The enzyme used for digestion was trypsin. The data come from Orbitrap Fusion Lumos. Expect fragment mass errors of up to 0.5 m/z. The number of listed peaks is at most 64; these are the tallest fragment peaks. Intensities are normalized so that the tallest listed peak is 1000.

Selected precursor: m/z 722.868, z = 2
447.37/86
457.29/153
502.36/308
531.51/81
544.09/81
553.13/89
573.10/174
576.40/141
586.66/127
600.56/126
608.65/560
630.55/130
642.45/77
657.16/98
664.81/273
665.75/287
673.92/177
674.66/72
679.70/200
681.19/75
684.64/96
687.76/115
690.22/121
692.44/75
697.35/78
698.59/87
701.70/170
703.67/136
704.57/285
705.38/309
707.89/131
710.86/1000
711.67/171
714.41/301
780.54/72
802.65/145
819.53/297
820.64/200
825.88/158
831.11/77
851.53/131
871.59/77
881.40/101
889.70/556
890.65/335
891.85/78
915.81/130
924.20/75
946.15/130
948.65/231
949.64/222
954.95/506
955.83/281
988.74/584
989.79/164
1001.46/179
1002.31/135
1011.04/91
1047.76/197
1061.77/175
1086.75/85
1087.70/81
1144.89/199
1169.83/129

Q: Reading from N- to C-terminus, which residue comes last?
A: Lysine, K.

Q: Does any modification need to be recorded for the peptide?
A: No, none to report.

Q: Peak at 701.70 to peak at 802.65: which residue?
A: Spacing 100.95 -> threonine (T), residue mass 101.05.

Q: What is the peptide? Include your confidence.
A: NDAGVVSTAKPEEK (confidence 0.99)

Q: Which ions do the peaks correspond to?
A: b5 = 457.29, y4 = 502.36, y11^2 = 573.10, y12^2 = 608.65, y5 = 630.55, y6 = 701.70, y7 = 802.65, y8-H2O = 871.59, y8 = 889.70, y8 13C = 890.65, y9 = 988.74, y9 13C = 989.79, y11 = 1144.89, b12 = 1169.83

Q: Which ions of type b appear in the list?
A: b5 and b12.